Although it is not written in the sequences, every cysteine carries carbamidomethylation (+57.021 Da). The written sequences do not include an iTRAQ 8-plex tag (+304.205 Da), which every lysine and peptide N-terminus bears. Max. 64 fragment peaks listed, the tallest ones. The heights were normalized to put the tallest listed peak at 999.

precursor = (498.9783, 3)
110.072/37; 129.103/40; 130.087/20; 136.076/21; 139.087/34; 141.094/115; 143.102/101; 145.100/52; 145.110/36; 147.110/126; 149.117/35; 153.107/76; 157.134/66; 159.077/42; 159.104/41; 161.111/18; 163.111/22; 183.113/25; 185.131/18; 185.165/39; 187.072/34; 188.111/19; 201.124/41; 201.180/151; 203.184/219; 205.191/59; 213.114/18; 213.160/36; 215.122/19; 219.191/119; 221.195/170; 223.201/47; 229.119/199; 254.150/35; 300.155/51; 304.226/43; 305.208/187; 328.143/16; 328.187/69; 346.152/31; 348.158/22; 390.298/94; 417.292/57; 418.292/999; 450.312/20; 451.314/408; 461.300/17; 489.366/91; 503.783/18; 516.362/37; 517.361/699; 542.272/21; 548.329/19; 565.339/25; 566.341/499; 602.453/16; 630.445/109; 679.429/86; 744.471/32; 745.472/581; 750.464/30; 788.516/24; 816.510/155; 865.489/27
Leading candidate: LVLDALDK, 99%
Chemical formula: C54[13C]14H119N15[15N]2O19; Share of listed intensity explained: 66%; Cleavages seen: 7 of 7; Measured neutral mass: 1493.913 Da; Specificity: one end was not made by the enzyme; Order taken from the database: none
Peak identities: 159.077 internal DA-28, 185.165 internal VL-28, 187.072 internal DA, 201.124 internal LD-28, 213.160 internal VL, 229.119 internal LD, 300.155 internal LDA, 328.187 internal VLD, 390.298 a1, 418.292 b1, 451.314 y1, 489.366 a2, 517.361 b2, 548.329 y2-18, 566.341 y2, 602.453 a3, 630.445 b3, 679.429 y3, 745.472 b4, 750.464 y4, 788.516 a5, 816.510 b5, 865.489 y5

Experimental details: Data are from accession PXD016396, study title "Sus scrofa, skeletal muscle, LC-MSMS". Sample organism: Sus scrofa domesticus. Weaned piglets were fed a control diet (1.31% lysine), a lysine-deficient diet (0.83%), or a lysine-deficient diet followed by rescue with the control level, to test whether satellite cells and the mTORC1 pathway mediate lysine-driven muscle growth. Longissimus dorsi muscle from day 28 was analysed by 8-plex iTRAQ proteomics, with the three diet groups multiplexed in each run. Recorded for this sample: run type: fraction series; strain: Duroc x Landrace x Large White crossbred; material: longissimus dorsi skeletal muscle; multiplexed diets: control (1.31% lysine), lysine deficiency (0.83% lysine), lysine rescue, pooled reference; fraction: 14. Digest: trypsin. The spectra come from Orbitrap Fusion, and fragmentation was by HCD.